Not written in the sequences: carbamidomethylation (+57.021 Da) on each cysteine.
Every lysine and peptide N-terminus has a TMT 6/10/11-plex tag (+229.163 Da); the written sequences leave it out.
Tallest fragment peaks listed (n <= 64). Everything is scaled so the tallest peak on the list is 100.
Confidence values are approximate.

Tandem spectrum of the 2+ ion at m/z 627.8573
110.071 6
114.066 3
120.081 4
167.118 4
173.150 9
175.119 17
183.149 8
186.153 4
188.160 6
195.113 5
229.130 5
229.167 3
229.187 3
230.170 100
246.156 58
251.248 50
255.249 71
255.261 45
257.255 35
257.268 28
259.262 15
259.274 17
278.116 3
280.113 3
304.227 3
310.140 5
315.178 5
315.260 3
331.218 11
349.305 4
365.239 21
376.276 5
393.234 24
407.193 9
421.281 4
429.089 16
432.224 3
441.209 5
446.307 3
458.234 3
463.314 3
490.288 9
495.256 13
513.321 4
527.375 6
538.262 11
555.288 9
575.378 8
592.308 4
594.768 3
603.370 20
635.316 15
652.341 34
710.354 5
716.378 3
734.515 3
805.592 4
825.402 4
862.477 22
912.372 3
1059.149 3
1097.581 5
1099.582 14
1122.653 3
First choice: YPIPPPDAR (prob. 0.99)
Chemical formula: C56[13C]4H92N13[15N]O15 | Theoretical neutral mass: 1253.6971 Da | Error: +2.3 ppm | Bond coverage: 7 of 8 | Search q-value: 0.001 | From protein: Dual specificity mitogen-activated protein kinase kinase 2 (A0A3Q2D8C9) | Location: 264-272 | Taxon: Cyprinodon variegatus | Stretches of unproven order: P6-D7
Ions assigned:
mz,ion
175.119,y1
246.156,y2
458.234,y4
555.288,y5
652.341,y6
862.477,y8
393.234,b1
490.288,b2
603.370,b3
229.130,y2-NH3
441.209,y4-NH3
538.262,y5-NH3
635.316,y6-NH3
365.239,a1
575.378,a3
310.140,internal PPD
407.193,internal PPPD
230.170,whole tag

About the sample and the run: The biological material was derived from Cyprinodon variegatus. The digest was prepared with trypsin. Source instrument: LTQ Orbitrap Elite.